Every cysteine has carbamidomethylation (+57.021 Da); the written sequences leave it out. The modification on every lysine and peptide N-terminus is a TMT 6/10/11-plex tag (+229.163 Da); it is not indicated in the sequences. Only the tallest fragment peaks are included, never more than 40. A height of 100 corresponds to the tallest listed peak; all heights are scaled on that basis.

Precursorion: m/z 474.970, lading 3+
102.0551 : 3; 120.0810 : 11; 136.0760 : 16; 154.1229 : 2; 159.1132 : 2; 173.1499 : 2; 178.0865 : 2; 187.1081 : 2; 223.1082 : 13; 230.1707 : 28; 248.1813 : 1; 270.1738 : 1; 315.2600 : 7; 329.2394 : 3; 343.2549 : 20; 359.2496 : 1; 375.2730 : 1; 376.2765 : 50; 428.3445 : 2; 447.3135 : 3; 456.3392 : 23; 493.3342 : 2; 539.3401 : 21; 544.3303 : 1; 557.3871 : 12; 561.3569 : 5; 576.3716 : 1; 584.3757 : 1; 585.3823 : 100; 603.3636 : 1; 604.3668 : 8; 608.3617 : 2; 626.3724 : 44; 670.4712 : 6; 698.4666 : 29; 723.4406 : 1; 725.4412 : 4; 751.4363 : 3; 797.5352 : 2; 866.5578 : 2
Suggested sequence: LLEIVSYK - almost certain, 99%
Calculated mass: 1421.8899 Da
Intensity explained: 86%
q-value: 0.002
Source protein: Ubiquitin carboxyl-terminal hydrolase 7 (USP7, Q93009)
Residues whose order the peaks leave open: none
Peaks accounted for: {"102.06": "imm. E", "136.08": "imm. Y", "159.11": "VS-CO internal", "187.11": "VS internal", "230.17": "cleaved tag", "270.17": "y2++", "315.26": "a1", "343.25": "b1", "359.25": "y1-NH3", "376.28": "y1", "428.34": "a2", "456.34": "b2", "539.34": "y2", "557.39": "a3", "585.38": "b3", "608.36": "y3-H2O", "626.37": "y3", "670.47": "a4", "698.47": "b4", "725.44": "y4", "797.54": "b5", "866.56": "b6-H2O"}

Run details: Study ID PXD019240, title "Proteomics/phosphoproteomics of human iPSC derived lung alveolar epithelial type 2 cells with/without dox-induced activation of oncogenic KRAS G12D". Sample: Homo sapiens. Sample conditions: strain: iPSC line with NKX2-1 GFP and SFTPC tdTomato reporters; material: iPSC-derived alveolar epithelial type 2 cells; genotype: doxycycline-inducible KRAS G12D in AAVS1; extract: whole proteome; tmt mix: doxycycline vs vehicle. Proteins were cut into peptides with trypsin. Measured on Q Exactive HF-X. Peaks come from MaxQuant's processed lists, in which most multiply charged fragments are given as 1+.